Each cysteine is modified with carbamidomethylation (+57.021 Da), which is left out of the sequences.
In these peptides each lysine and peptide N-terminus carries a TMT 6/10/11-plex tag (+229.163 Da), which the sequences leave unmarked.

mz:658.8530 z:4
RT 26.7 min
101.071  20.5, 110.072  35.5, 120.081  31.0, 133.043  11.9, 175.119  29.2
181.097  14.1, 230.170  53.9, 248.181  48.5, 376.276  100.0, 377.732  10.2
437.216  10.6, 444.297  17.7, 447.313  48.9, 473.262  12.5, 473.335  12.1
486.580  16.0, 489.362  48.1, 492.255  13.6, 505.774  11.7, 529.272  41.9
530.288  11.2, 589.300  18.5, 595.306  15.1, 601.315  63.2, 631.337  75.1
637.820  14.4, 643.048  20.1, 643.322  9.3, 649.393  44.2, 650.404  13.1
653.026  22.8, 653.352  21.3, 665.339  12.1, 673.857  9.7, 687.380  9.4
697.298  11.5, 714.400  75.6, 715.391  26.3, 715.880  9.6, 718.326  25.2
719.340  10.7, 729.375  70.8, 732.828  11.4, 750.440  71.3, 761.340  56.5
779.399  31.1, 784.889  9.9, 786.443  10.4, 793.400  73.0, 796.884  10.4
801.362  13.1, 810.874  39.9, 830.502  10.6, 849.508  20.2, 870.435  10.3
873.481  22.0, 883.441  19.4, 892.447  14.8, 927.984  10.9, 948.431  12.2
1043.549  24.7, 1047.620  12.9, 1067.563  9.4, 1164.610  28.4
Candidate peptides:
* RRPDCVVCGQQPTVTCLK: 99%
Mods: only the fixed ones | Molecular formula: C104[13C]8H192N32[15N]2O32S3 | Monoisotopic mass: 2631.3813 Da | Explained intensity: 39% | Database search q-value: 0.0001 | Protein: Adenylyltransferase and sulfurtransferase MOCS3 (Mocs3, A0ABK0L1R3) | Position in protein: 385-402 | Species: Rattus norvegicus | Observed mass: 2631.383 Da | Residues whose order the peaks leave open: R1-D4, C5-G9, P12-T13
Fragment matches:
* 376.276 = y(1)
* 793.400 = b(11)++
* 750.440 = y(4)
* 729.375 = b(10)++
* 230.170 = cleaved tag
* 489.362 = y(2)
* 649.393 = y(3)
* 529.272 = b(11)+++
* 101.071 = imm(Q)
* 849.508 = y(5)
* 883.441 = b(13)-H2O++
* 486.580 = b(10)+++
* 595.306 = b(13)+++
* 892.447 = b(13)++
* 1047.620 = y(7)
* 665.339 = b(9)++
* 133.043 = imm(C(cam))
* 377.732 = b(4)++
* 784.889 = b(11)-NH3++
Apparently also in the isolation window: EGGQLPPGHSVQDGVLR (3+, m/z 659.03): y(1) 175.119, y(4) 444.297, b(4) 601.315, y(6) 687.380, b(5) 714.400, y(8) 873.481, y(10) 1067.563, y(11) 1164.610

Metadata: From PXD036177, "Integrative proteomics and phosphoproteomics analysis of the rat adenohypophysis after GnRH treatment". The sample was sourced from Rattus norvegicus. Sample conditions: material: adenohypophysis; multiplexed conditions: negative control and GnRH (gonadorelin) treated. The peptides come from proteins digested with trypsin. The mass spectrometer used was Q Exactive HF, with HCD as the fragmentation method.